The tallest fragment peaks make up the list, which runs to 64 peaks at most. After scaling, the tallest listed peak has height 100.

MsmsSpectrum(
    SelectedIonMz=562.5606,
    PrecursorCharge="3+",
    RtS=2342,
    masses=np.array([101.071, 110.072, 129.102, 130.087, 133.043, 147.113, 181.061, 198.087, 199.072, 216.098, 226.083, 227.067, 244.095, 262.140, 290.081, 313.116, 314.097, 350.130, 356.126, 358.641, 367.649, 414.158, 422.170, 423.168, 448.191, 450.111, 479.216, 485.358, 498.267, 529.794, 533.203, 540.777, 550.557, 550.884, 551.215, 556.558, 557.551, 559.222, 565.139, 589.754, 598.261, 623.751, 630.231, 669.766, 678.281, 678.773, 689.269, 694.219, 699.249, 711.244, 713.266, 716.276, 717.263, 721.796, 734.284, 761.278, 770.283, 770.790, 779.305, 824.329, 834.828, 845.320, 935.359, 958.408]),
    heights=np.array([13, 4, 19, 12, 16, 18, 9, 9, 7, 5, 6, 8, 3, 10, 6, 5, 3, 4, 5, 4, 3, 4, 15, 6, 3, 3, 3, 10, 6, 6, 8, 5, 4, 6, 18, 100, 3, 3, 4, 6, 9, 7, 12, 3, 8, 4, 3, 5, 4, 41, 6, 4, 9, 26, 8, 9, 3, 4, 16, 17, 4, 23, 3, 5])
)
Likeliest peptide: QDSC[+57.0215]RSQLC[+57.0215]EC[+57.0215]DK
Confidence: 99%
Competing matches: none
Calculated mass: 1684.6603 Da | Precursor error: -0.2 ppm | Matched intensity: 83% | Protein match: Phospholipase A2, membrane associated (PLA2G2A, P14555) | Location: 100-112 | Protein's organism: Homo sapiens | Measured neutral mass: 1684.660 Da | Residues the ladder does not order: R5-S6
Assignments:
ion	m/z
prec-H2O+++	556.56
y5+	711.24
y11++	721.80
b7-NH3+	845.32
y1-H2O+	129.10
y1+	147.11
y4+	551.22
y6+	824.33
y12++	779.31
C(cam) immonium	133.04
y3+	422.17
a1+	101.07
y1-NH3+	130.09
b5-NH3+	630.23
y2+	262.14
b6-NH3+	717.26
y9++	598.26
b12-H2O++	761.28
b2-NH3+	227.07
b6+	734.28
y10++	678.28
y4-H2O+	533.20
b10-H2O++	623.75
int(C[+57.0215]E)	290.08
b7-NH3++	423.17
y9-NH3++	589.75
b2-H2O+	226.08
b8-NH3+	958.41
y5++	356.13
y5-NH3+	694.22
b3-H2O+	313.12
a2+	216.10
b6-H2O+	716.28
int(C[+57.0215]EC[+57.0215]D)	565.14
y12-NH3++	770.79
b6-H2O++	358.64
b2+	244.10
b6++	367.65
b8-H2O++	479.22
b3-NH3+	314.10
y10-NH3++	669.77
int(C[+57.0215]EC[+57.0215])	450.11
b12++	770.28
y7-NH3+	935.36

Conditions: Sample species: Homo sapiens. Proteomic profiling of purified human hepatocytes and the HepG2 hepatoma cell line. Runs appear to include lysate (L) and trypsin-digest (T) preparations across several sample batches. Digestion of the proteins employed trypsin. MS/MS fragmentation: HCD.